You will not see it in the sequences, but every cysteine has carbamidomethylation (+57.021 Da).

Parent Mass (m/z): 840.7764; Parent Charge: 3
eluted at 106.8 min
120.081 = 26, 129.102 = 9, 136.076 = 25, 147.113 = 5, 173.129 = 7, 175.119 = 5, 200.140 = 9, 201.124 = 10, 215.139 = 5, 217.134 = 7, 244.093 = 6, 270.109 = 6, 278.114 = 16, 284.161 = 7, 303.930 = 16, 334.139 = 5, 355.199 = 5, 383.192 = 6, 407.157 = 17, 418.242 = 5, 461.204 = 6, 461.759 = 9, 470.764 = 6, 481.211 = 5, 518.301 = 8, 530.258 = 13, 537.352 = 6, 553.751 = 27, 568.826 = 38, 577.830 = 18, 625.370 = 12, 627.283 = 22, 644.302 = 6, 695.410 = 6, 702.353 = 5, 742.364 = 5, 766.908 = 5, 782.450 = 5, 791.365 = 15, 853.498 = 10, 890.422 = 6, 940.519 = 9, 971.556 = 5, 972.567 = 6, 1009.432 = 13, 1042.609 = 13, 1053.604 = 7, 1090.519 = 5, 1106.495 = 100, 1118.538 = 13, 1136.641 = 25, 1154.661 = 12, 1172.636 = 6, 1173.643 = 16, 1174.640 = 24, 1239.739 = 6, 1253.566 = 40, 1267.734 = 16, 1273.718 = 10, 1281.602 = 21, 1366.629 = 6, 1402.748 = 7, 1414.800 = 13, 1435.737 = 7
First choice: GRPIISASASLTIFPSMFNPEER 90%
Modifications: none; Formula: C112H178N30O34S; Theoretical neutral mass: 2519.2842 Da; Intensity explained: 62%; Bonds covered: 14 of 22; Species: Mus musculus
Interpreted peaks:
  175.119 y1
  530.258 y4
  644.302 y5
  791.365 y6
  1009.432 y8
  1106.495 y9
  553.751 y9++
  1253.566 y10
  627.283 y10++
  1366.629 y11
  537.352 b5
  695.410 b7
  782.450 b8
  853.498 b9
  940.519 b10
  470.764 b10++
  1053.604 b11
  1154.661 b12
  577.830 b12++
  1267.734 b13
  1414.800 b14
  418.242 b9-H2O++
  461.759 b10-H2O++
  518.301 b11-H2O++
  1136.641 b12-H2O
  568.826 b12-H2O++
  625.370 b13-H2O++
  1239.739 a13
  173.129 internal IS-CO
  201.124 internal IS
  215.139 internal LT
  120.081 immonium F

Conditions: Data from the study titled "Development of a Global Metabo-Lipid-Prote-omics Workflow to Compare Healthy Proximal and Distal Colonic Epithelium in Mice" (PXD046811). Sample: Mus musculus. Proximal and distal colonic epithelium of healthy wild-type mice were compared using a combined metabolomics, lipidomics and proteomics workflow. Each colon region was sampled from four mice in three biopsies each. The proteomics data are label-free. Sample details: genotype: wild type; health: healthy. The protease used was trypsin. Instrument = Q Exactive HF-X; fragmentation = HCD.